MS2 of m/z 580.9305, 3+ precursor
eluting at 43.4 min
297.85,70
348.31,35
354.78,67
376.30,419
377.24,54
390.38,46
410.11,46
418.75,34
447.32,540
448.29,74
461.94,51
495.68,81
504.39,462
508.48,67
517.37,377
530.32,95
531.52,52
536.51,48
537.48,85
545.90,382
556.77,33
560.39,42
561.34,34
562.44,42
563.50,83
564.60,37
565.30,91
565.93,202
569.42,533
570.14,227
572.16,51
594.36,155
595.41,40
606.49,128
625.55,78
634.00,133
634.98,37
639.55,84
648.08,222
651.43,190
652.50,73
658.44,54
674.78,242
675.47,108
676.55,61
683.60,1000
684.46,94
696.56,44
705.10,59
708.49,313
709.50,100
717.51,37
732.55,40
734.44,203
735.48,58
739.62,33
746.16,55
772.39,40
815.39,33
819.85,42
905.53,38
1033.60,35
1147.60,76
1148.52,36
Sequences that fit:
1. FGGNPGGFGNQGGFGNSR(+14.02) 0.99
Chemical formula: C75H105N25O24; Calculated mass: 1739.7764 Da; Mass error: -3.9 ppm; Bond coverage: 9 of 17; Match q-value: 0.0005; Taxon: Homo sapiens
Ion assignments:
297.85,y5^2
348.31,a4
354.78,y7^2
376.30,b4
377.24,b4 M+1
390.38,y3
447.32,y4
448.29,y4 M+1
504.39,y10^2
517.37,b11^2
530.32,b6
545.90,b12^2
565.30,b13-H2O^2
594.36,y5
595.41,y5 M+1
606.49,y12^2
648.08,b14^2
651.43,y6
652.50,y6 M+1
683.60,y14^2
708.49,y7
709.50,y7 M+1
734.44,b8
735.48,b8 M+1
905.53,b10
1033.60,b11
1147.60,b13
1148.52,b13 M+1

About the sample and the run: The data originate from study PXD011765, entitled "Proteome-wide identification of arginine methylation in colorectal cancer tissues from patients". Sample from Homo sapiens. Conditions of this sample: material: colon tumour tissue, pooled from 10 patients; clinical group: colorectal cancer stage II and III. Enzymatic digestion was performed using trypsin. The spectra come from LTQ Orbitrap Velos, and fragmentation was by CID. The fragment scans are low resolution (about ±0.5 m/z).